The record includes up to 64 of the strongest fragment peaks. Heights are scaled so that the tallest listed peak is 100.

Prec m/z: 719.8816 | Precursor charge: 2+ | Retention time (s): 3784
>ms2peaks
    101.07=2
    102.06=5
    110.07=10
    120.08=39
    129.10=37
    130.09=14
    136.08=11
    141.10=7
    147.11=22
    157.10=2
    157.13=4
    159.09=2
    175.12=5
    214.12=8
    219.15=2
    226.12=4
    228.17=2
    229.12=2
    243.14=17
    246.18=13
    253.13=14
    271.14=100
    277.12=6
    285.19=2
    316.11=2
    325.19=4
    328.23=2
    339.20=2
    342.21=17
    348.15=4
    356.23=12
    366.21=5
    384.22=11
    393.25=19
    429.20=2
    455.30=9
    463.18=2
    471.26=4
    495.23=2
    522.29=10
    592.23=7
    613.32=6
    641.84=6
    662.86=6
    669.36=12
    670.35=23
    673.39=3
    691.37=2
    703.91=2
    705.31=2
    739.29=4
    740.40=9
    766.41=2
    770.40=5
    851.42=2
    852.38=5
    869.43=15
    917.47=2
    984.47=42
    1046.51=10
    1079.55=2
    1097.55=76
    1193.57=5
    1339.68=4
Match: VK[+114.0429]LDEAFEFVK
Conf.: confident
Calculated mass: 1437.7504 Da | Error: -1.2 ppm | Source protein: Dual specificity protein phosphatase 1 (Dusp1, P28563) | Location: 279-289 | Order not fixed by the main ion series: none
Annotated peaks: imm E (102.06), imm F (120.08), y1-H2O (129.10), y1-NH3 (130.09), y1 (147.11), y2-H2O (228.17), internal LD (229.12), y2 (246.18), internal FE (277.12), internal DEA (316.11), b2-NH3 (325.19), internal K[+114.0429]L-CO (328.23), b2 (342.21), internal EAF (348.15), internal K[+114.0429]L (356.23), y3 (393.25), internal LDEA (429.20), b3 (455.30), internal DEAF (463.18), internal K[+114.0429]LD (471.26), internal AFEF (495.23), y4 (522.29), y5 (669.36), y10++ (670.35), y6 (740.40), b6 (770.40), y7-H2O (851.42), y7 (869.43), b7 (917.47), y8 (984.47), b8 (1046.51), y9-H2O (1079.55), y9 (1097.55), b9 (1193.57), y10 (1339.68)

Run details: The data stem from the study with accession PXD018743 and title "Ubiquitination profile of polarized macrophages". Sample origin: Mus musculus. The study profiles protein ubiquitination in mouse macrophages polarized by different stimuli. Macrophages treated with PBS (control), LPS (pro-inflammatory) or IL-4 (alternative stimulation) were subjected to ubiquitin-remnant (K-ε-GG) peptide enrichment and label-free LC-MS/MS, one run per condition. Peptides were generated by digestion with trypsin. Mass spectrometer Q Exactive, fragmentation HCD.